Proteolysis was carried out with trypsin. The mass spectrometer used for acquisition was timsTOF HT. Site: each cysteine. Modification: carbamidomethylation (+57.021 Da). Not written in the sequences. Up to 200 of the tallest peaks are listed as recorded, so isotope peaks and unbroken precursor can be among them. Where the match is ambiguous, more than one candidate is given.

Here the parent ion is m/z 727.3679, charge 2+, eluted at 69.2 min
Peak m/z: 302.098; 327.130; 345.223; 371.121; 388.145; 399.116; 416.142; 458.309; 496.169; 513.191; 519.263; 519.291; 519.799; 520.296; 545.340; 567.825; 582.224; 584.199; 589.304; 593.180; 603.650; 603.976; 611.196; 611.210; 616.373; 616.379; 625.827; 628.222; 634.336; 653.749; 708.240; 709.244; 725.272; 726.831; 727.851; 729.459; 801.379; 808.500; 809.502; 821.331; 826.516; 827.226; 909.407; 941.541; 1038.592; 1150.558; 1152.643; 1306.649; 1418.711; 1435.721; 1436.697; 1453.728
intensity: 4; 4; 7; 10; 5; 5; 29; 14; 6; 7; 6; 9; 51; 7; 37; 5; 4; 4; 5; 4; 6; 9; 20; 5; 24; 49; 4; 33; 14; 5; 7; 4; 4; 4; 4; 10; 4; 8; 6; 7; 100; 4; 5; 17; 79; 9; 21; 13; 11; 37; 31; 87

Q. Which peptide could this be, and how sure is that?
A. GEDNPDPIASLGIR
Assignment confidence: very strong, 99%

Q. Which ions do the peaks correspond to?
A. 345.223 = y3, 458.309 = y4, 545.340 = y5, 616.379 = y6, 729.459 = y7, 826.516 = y8, 941.541 = y9, 1038.592 = y10, 519.799 = y10^2+, 1152.643 = y11, 634.336 = y12^2+, 302.098 = b3, 416.142 = b4, 513.191 = b5, 628.222 = b6, 725.272 = b7, 909.407 = b9, 808.500 = y8-H2O, 567.825 = y11-H2O^2+, 625.827 = y12-NH3^2+, 399.116 = b4-NH3, 496.169 = b5-NH3, 611.196 = b6-NH3, 708.240 = b7-NH3, 821.331 = b8-NH3, 388.145 = a4, 1453.728 = precursor, 327.130 = internal DNP, 520.296 = y10^2+ M+1, 709.244 = b7-NH3 M+1, 809.502 = y8-H2O M+1

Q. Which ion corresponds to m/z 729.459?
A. m/z 729.459 corresponds to y7, i.e. the last 7 residues (IASLGIR), charge 1+.

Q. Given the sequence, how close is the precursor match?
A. Theoretical m/z 727.3677; mass error +0.3 ppm.

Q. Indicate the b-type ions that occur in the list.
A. b3, b4, b5, b6, b7 and b9.

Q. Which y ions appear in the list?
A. y3, y4, y5, y6, y7, y8, y9, y10, y11 and y12.